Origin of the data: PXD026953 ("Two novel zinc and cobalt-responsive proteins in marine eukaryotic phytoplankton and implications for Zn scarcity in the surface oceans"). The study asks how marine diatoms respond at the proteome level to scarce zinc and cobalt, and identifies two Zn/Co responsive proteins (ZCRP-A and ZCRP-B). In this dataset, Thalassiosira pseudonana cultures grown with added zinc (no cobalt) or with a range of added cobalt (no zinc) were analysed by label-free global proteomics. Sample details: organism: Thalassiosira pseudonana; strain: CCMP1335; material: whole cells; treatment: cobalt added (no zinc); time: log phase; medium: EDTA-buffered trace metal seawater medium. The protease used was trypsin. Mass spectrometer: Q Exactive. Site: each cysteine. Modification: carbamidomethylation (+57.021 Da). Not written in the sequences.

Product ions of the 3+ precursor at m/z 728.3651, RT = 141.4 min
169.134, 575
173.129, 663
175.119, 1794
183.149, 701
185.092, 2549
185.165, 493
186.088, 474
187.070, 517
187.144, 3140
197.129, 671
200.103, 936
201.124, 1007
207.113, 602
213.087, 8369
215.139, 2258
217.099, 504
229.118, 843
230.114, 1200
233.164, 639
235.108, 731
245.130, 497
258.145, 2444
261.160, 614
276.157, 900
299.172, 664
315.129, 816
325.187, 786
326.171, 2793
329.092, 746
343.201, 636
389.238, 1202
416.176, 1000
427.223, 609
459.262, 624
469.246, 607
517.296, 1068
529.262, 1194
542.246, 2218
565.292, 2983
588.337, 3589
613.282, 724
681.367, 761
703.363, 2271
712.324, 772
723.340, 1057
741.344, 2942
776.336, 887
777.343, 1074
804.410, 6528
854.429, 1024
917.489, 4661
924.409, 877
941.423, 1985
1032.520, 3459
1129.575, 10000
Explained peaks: 1129.58 y10; 213.09 internal PD; 804.41 y7; 917.49 y8; 588.34 y5; 1032.52 y9; 187.14 a2; 565.29 y10^2; 326.17 b3-17; 185.09 internal PD-28; 258.15 y2-18; 703.36 y6; 215.14 b2; 542.25 b5-18; 941.42 b8; 389.24 y3; 230.11 internal TQ; 517.30 y4; 201.12 internal DL-28; 416.18 internal TDAQ; 200.10 internal AQ; 276.16 y2; 776.34 b7-18; 924.41 b8-17; 229.12 internal DL; 315.13 internal DAQ; 325.19 b3-18; 235.11 internal FS; 613.28 internal PDLTDA; 197.13 b2-18; 233.16 internal FL-28; 343.20 b3; 261.16 internal FL; 207.11 internal FS-28; 187.07 internal DA; 217.10 internal FS-18; 186.09 internal QG
Best hit: LTQGCFSFLPDLTDAQIEK
Estimated probability: 99%
Chemical formula: C97H151N23O32S
Precursor mass error: +5.4 ppm
Neutral mass: 2182.073 Da
Order taken from the database: L1-T2, G4-F8, E18-K19